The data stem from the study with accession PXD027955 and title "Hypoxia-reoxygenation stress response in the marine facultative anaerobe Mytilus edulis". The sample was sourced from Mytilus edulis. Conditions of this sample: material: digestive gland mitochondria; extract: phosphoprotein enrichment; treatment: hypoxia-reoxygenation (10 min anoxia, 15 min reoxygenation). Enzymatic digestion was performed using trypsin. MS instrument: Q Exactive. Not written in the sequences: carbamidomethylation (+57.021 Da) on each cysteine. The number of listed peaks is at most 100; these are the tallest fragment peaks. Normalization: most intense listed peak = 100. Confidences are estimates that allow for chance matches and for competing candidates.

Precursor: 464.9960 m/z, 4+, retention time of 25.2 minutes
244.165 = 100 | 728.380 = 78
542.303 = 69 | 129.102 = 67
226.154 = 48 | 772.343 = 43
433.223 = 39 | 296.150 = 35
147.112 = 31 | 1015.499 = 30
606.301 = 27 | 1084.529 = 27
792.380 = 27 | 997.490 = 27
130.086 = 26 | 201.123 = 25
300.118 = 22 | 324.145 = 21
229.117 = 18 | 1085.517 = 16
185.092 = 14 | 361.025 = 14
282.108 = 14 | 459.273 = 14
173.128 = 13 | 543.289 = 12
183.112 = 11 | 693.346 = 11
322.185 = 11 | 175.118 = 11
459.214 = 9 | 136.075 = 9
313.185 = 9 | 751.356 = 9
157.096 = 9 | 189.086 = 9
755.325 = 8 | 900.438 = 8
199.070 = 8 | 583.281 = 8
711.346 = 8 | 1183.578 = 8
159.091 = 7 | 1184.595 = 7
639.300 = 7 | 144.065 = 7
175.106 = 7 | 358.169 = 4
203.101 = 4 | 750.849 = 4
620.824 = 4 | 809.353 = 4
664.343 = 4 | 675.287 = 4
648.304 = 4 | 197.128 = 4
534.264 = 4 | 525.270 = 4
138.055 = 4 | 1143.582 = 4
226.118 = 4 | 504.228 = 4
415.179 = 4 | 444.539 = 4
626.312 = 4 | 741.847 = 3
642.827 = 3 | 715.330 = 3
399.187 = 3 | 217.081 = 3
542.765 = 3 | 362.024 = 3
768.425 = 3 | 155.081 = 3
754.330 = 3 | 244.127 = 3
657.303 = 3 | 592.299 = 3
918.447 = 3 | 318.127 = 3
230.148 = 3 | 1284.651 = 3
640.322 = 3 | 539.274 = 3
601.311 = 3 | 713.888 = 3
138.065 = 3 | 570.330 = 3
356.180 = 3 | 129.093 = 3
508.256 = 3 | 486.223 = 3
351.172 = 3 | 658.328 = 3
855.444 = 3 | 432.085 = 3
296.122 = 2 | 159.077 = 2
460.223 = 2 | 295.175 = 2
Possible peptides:
  IDTTVSPKPSETKNDPK - 0.99
Calculated monoisotopic mass: 1855.9527 Da
Error: +1.2 ppm
Bond coverage: 9 of 16
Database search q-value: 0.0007
From protein: LRRC16 (MEDL_34273, A0A8S3SGV3)
Protein positions: 1141-1157
Species: Mytilus edulis
Precursor neutral mass: 1855.955 Da
Residues the ladder does not order: I1-D2, S10-D15
Explained peaks: {"244.165": "y2", "129.102": "y1-H2O", "226.154": "y2-H2O", "147.112": "y1", "1015.499": "y9", "997.490": "y9-H2O", "130.086": "y1-NH3", "201.123": "a2", "300.118": "DTT-H2O internal", "229.117": "b2", "313.185": "SPK internal", "900.438": "y8-H2O", "358.169": "KND internal", "620.824": "y11²⁺", "664.343": "y12²⁺", "1143.582": "y10", "415.179": "PSET internal", "918.447": "y8", "318.127": "DTT internal", "713.888": "y13²⁺", "508.256": "y9²⁺", "295.175": "SPK-H2O internal"}